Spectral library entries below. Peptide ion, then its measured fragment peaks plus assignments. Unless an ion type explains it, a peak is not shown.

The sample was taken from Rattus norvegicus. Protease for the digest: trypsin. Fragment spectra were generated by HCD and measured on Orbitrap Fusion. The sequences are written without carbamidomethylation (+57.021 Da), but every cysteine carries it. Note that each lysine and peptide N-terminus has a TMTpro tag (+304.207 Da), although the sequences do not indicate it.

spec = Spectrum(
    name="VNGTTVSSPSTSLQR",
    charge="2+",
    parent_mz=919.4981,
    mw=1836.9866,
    x=np.array([175.119,286.151,305.214,376.288,404.283,503.293,518.325,575.347,648.401,676.394,771.399,777.442,788.425,875.457,876.510,910.494,962.490,963.542,1032.563,1050.575,1061.558,1162.607,1320.675,1434.718]),
    I=np.array([48,12,45,62,100,10,28,13,10,20,14,24,45,23,23,23,42,25,14,18,23,18,25,63]),
    assignment=["y1","y2-NH3","cleaved tag","a1","b1","y4","b2","b3","a4","b4","y7-NH3","b5","y7","y8","b6","prec-H2O 2+","y9","b7","b8-H2O","b8","y10","y11","y13","y14"]
)
Assignment confidence: very high, 99%